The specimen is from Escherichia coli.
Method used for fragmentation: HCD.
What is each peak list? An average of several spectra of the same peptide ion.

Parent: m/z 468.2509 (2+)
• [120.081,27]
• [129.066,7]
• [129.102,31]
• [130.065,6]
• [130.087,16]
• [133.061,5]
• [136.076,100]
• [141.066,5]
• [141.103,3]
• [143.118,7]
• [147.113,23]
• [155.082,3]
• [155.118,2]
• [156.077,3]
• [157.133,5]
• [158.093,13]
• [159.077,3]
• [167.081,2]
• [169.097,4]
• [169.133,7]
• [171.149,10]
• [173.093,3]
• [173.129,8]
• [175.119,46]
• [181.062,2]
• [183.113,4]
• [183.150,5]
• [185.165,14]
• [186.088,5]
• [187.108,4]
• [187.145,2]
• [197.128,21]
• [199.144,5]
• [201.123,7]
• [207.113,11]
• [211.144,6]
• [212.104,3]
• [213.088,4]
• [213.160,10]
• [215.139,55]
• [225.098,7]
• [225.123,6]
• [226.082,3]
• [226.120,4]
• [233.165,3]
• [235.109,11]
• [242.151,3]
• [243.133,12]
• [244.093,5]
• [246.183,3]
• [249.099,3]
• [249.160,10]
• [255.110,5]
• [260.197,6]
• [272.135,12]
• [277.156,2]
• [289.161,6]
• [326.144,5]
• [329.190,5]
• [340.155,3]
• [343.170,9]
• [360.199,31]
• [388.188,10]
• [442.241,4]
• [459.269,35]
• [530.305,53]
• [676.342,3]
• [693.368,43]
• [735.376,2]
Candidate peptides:
- ELYAVANR (prob. 0.99)
Intensity explained: 60%; Protein match: Biotin sulfoxide reductase (bisC, P20099); Species: Escherichia coli; Order not shown by the fragments: E1-L2
Ions assigned: Imm-Y = 136.076, y1-NH3 = 158.093, y1 = 175.119, int. AN = 186.088, int. YA-CO = 207.113, a2 = 215.139, b2-H2O = 225.123, int. YA = 235.109, int. AVA = 242.151, b2 = 243.133, int. LY-CO = 249.160, y2-NH3 = 272.135, int. LY = 277.156, y2 = 289.161, y3-NH3 = 343.170, y3 = 360.199, b3-H2O = 388.188, y4-NH3 = 442.241, y4 = 459.269, y5 = 530.305, y6-NH3 = 676.342, y6 = 693.368